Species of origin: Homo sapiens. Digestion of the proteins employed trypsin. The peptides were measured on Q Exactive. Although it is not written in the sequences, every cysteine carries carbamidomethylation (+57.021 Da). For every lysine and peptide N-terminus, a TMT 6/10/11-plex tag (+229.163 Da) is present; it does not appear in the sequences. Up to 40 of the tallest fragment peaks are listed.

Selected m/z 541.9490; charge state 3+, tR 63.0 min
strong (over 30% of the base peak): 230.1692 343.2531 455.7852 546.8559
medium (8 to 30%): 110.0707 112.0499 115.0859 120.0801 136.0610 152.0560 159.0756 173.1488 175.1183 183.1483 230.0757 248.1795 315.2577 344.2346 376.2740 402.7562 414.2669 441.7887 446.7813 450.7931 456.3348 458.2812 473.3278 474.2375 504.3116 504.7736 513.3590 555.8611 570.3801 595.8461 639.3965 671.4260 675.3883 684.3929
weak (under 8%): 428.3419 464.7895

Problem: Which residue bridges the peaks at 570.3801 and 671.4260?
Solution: Delta = 101.0459; match: threonine (T) (residue mass 101.0477).

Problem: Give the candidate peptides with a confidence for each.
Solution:
1. LLGGTRT(+79.97)PINDAS (98%)

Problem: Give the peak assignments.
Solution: 159.0756 y2-18, 230.1692 intact tag, 315.2577 a1, 343.2531 b1, 414.2669 b6(2+), 428.3419 a2, 455.7852 b7-98(2+), 456.3348 b2, 504.3116 b8-98(2+), 504.7736 b7(2+), 513.3590 b3, 570.3801 b4, 671.4260 b5, 675.3883 b11-98(2+)

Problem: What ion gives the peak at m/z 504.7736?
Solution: m/z 504.7736 is due to b7(2+), that is, the first 7 residues (LLGGTRT), charge 2+.

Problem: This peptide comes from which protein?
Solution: Solute carrier family 35 member F6 (SLC35F6, Q8N357), residues 359 to 371.

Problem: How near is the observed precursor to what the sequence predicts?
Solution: Against the calculated m/z of 541.9483, the error is +1.2 ppm.